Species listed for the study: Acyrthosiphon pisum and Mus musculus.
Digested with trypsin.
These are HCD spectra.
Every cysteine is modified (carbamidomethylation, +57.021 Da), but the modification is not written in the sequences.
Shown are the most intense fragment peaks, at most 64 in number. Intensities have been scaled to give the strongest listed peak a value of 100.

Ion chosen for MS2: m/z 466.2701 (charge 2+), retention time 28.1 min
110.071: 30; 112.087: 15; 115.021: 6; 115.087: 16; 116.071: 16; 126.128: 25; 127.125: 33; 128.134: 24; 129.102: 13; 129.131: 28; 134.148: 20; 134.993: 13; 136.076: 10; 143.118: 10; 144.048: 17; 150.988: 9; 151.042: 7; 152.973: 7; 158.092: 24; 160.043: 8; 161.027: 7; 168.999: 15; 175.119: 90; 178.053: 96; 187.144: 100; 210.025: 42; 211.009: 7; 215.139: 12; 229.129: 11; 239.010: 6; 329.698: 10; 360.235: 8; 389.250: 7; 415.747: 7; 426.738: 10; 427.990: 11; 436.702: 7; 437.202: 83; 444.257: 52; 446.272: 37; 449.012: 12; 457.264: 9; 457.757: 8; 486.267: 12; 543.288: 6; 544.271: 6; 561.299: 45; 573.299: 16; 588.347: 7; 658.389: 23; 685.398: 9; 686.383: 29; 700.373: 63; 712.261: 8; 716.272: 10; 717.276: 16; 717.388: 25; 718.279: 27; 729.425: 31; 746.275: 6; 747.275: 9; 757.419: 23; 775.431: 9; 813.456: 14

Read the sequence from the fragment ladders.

Given a precursor m/z of 466.2701 and a charge of 2+, the neutral mass equals 930.526 Da.

y ladder from the C-terminus, baseline water + proton = 19.018:
y1 175.119: +156.101 = R
y? 446.272: +271.153 = a gap, left open
y? 561.299: +115.027 = D
The gap from the last y ion to the whole peptide (MH+) is 370.23, which corresponds to a gap, left open

The b ions, taken from the N-terminus, build up from a proton (1.007):
b2 215.139: +214.132 = a mass that would fit L/I + T
b4 486.267: +271.128 = a mass that would fit D + R
b5 573.299: +87.032 = S
b6 686.383: +113.084 = L/I
b7 757.419: +71.036 = A
Whole peptide (MH+, less water) minus the last b ion: 156.10 = R

Between the cleavages of b 215.139 and y 561.299, by the precursor mass: 156.10 = R

From these steps alone: [214.132]RDSLAR. Mass does not tell L from I, so L stands for either.

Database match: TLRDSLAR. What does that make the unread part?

Gap 214.132 -> TL (214.132)
Total: 930.525 Da calculated, 930.526 Da from the precursor.

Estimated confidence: secure, 99%
Explained peaks: y1 (175.119), y4 (446.272), y5 (561.299), y7²⁺ (415.747), b2 (215.139), b4 (486.267), b5 (573.299), b6 (686.383), b7 (757.419), y1-NH3 (158.092), y2-NH3 (229.129), y5-H2O (543.288), y5-NH3 (544.271), y6-NH3 (700.373), y7-NH3 (813.456), a2 (187.144), a6 (658.389), a7 (729.425), p-H2O²⁺ (457.264), p-NH3²⁺ (457.757), Imm-R-NH3 (112.087)